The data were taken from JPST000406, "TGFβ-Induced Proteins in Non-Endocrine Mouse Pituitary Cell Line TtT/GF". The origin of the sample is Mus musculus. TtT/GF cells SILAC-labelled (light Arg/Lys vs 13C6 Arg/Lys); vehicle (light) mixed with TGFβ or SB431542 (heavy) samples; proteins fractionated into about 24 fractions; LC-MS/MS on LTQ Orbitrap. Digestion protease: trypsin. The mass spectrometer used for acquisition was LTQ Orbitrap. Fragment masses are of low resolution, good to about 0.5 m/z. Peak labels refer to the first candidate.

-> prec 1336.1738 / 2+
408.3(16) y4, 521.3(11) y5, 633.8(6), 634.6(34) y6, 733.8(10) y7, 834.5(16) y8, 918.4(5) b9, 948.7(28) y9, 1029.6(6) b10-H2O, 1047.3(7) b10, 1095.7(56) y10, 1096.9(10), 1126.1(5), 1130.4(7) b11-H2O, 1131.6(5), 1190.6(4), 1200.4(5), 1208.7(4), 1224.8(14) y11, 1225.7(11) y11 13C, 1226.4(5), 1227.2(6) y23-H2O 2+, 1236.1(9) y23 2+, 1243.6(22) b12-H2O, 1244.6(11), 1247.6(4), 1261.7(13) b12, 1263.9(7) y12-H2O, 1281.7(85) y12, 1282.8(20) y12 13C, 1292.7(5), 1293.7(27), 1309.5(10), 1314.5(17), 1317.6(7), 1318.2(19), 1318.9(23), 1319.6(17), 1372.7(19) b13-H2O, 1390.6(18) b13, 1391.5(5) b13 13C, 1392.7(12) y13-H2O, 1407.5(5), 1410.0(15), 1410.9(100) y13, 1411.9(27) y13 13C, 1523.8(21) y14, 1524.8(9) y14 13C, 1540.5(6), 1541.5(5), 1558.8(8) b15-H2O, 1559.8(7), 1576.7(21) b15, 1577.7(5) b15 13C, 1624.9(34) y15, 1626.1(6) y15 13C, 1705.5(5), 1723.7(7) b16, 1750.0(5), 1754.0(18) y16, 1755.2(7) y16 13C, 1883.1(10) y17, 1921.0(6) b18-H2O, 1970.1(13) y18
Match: VTAQSTNSEETIEGEFNTVLLAVGR(+6) - 0.99
PTMs: a heavy SILAC label on R25
Calculated monoisotopic mass: 2670.3444 Da
Mass error: -4.2 ppm
Backbone bonds with an ion: 16 of 24
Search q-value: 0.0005
Source protein: Thioredoxin reductase 1, cytoplasmic (Txnrd1, Q9JMH6)
Location: 383-407
Organism: Mus musculus
Order taken from the database: V1-T2, A3-N7, A22-R25